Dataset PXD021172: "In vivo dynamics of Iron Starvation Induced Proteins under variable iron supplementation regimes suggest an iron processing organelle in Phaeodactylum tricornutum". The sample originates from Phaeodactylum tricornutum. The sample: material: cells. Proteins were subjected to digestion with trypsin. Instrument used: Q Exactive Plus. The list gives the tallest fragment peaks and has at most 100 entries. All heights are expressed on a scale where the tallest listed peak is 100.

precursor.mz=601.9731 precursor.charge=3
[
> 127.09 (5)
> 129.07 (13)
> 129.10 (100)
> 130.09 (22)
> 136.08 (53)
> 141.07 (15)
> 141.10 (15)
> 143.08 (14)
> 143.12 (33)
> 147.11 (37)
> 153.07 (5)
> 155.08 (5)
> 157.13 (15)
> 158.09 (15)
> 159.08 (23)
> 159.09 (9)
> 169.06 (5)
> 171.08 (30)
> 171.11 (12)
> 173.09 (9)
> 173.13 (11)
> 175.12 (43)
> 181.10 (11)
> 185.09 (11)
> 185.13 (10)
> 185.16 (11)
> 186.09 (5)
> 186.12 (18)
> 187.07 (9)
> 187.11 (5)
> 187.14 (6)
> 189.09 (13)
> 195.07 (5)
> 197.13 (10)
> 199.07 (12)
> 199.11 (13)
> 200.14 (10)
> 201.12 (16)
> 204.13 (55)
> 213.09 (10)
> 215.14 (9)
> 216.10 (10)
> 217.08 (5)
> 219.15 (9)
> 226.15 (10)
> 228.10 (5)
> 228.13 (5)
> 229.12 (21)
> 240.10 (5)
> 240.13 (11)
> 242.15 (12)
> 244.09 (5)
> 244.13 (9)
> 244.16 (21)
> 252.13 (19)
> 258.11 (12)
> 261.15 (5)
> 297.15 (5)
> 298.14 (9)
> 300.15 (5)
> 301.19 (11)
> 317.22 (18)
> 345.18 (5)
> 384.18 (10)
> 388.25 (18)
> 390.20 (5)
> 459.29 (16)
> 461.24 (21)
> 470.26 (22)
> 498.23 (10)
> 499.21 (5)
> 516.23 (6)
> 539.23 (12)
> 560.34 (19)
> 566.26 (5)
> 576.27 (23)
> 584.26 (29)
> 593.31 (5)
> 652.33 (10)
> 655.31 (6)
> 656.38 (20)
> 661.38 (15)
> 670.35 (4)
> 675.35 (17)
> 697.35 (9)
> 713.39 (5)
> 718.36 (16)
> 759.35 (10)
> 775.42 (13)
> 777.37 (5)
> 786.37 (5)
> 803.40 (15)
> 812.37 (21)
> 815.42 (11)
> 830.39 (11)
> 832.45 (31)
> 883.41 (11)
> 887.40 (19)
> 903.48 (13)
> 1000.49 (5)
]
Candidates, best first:
  (+57.02)-EKTDALDAAGNTTAAIGK (fair, 70%)
  E(+57.02)KTDALDAAGNTTAAIGK (speculative, 15%)
Source protein: H(+)-exporting diphosphatase (PHATR_21183, B5Y460) | Protein positions: 498-515 | Taxon: Phaeodactylum tricornutum
Fragment annotation (first sequence):
ion	m/z
y1 +K	147.11
y2 +G	204.13
y3 +I	317.22
y4 +A	388.25
y5 +A	459.29
y6 +T	560.34
y7 +T	661.38
y8 +N	775.42
y9 +G	832.45
y10 +A	903.48
b1 +(+57.02)-E	187.07
b7	830.39
y1-H2O	129.10
y1-NH3	130.09
y2-H2O	186.12
y2-NH3	187.11
y9-NH3	815.42
y13-NH3^2	593.31
b2-H2O	297.15
b2-NH3	298.14
b5-H2O	584.26
b6-H2O	697.35
b7-H2O	812.37
b8-H2O	883.41
a1	159.08
internal AIG	242.15
internal TAA	244.13
internal DAA	258.11
internal DAL	300.15
internal KTD	345.18